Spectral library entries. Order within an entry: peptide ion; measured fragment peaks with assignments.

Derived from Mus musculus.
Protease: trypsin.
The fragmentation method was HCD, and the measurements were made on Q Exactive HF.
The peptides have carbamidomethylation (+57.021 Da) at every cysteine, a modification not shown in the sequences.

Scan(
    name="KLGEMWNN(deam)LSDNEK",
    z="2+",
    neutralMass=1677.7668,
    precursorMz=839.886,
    peakList=[
    (120.081,29),
    (129.102,100,"y1-H2O"),
    (129.113,4),
    (130.086,22,"y1-NH3"),
    (132.077,11),
    (136.076,24),
    (141.101,10),
    (143.081,14),
    (147.112,39,"y1"),
    (159.076,5),
    (159.091,4,"Imm-W"),
    (169.096,8),
    (171.112,6),
    (173.128,4),
    (174.057,4),
    (175.119,27),
    (181.096,5),
    (185.091,10),
    (186.124,5),
    (197.164,6),
    (199.107,5),
    (201.123,14),
    (204.133,14),
    (213.086,10),
    (218.149,12),
    (226.081,14),
    (226.118,14),
    (227.102,5),
    (228.133,4),
    (240.133,6),
    (242.185,5,"b2"),
    (243.108,23),
    (244.092,15),
    (254.112,12),
    (258.144,18,"y2-H2O"),
    (272.168,6),
    (276.156,6,"y2"),
    (300.154,12,"internal LGE"),
    (304.972,6),
    (318.111,4,"internal GEM"),
    (319.159,6),
    (341.145,10),
    (356.193,6),
    (390.196,15,"y3"),
    (428.247,5,"b4"),
    (480.237,4),
    (505.223,4,"y4"),
    (592.255,25,"y5"),
    (607.275,5),
    (705.340,35,"y6"),
    (745.365,6,"b6"),
    (820.364,17,"y7"),
    (859.418,5,"b7"),
    (917.377,4,"y8-NH3"),
    (923.440,4),
    (934.409,14,"y8"),
    (973.959,4),
    (974.440,13,"b8"),
    (976.461,5),
    (1020.493,14),
    (1251.526,5,"y10"),
    (1289.559,4,"b11"),
    (1437.582,15,"y12"),
    (1550.669,5,"y13")
]
)
P(correct): 99%